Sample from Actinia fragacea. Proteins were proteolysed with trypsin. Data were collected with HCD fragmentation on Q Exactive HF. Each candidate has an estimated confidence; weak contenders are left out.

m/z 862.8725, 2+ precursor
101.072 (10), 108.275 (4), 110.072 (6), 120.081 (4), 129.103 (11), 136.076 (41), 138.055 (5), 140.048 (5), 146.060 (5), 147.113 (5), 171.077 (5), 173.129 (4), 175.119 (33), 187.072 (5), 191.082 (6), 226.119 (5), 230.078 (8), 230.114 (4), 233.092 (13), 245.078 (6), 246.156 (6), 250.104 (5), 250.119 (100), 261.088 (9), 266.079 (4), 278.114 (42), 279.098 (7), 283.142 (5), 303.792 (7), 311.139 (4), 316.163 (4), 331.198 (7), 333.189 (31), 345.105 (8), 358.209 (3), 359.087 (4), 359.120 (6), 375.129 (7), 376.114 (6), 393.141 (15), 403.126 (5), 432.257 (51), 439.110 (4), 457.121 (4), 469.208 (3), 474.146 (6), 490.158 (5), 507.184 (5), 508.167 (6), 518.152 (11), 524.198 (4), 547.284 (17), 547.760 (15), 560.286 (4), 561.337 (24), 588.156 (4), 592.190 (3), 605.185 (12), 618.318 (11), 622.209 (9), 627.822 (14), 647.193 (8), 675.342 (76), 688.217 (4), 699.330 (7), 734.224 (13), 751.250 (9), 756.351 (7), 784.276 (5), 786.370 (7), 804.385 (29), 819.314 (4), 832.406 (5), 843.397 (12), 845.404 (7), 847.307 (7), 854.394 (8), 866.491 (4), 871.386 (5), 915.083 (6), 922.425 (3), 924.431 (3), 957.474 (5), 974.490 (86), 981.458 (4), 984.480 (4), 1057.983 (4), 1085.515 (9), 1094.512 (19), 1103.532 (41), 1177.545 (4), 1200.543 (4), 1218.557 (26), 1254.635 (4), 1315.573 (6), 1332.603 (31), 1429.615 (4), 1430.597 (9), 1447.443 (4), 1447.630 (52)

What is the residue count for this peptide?
16 residues in total.

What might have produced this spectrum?
NYDNDELGEGADVSAR [high]

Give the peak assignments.
175.119 (y1) | 246.156 (y2) | 333.189 (y3) | 432.257 (y4) | 547.284 (y5) | 618.318 (y6) | 675.342 (y7) | 804.385 (y8) | 974.490 (y10) | 1103.532 (y11) | 1218.557 (y12) | 1332.603 (y13) | 1447.630 (y14) | 278.114 (b2) | 393.141 (b3) | 507.184 (b4) | 622.209 (b5) | 751.250 (b6) | 316.163 (y3-NH3) | 786.370 (y8-H2O) | 843.397 (y9-H2O) | 1085.515 (y11-H2O) | 1200.543 (y12-H2O) | 1315.573 (y13-NH3) | 1429.615 (y14-H2O) | 1430.597 (y14-NH3) | 261.088 (b2-NH3) | 375.129 (b3-H2O) | 376.114 (b3-NH3) | 490.158 (b4-NH3) | 605.185 (b5-NH3) | 734.224 (b6-NH3) | 847.307 (b7-NH3) | 250.119 (a2) | 187.072 (internal-GE) | 230.078 (internal-DN) | 245.078 (internal-DE) | 279.098 (internal-YD) | 345.105 (internal-DND) | 359.120 (internal-NDE) | 474.146 (internal-DNDE) | 508.167 (internal-YDND) | 136.076 (imm Y)

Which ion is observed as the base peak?
m/z 250.119 = a2; the first 2 residues (NY), charge 1+, minus CO.

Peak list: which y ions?
y1, y2, y3, y4, y5, y6, y7, y8, y10, y11, y12, y13 and y14.

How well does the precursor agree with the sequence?
A theoretical m/z of 862.8715 puts the error at +1.1 ppm.